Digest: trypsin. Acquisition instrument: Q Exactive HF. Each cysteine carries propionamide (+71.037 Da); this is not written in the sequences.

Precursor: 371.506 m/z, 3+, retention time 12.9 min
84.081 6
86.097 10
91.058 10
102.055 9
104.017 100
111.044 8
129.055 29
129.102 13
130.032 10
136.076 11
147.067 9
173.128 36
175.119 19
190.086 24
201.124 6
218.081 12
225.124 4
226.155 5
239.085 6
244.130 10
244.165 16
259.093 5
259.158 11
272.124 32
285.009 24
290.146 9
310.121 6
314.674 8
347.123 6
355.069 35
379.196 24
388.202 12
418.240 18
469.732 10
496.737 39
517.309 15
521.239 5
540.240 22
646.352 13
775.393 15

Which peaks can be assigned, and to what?
175.12 is y1 +R, 290.15 is y2 +D, 418.24 is y3 +K, 517.31 is y4 +V, 259.16 is y4^2+, 646.35 is y5 +E, 775.39 is y6 +E, 388.20 is y6^2+, 469.73 is y7^2+ +Y, 314.67 is y5-H2O^2+, 379.20 is y6-H2O^2+, 310.12 is a2, 84.08 is Imm-K-NH3, 102.06 is Imm-E, 136.08 is Imm-Y

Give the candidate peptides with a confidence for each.
* CYEEVKDR | 0.99

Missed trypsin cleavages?
1 (after K6).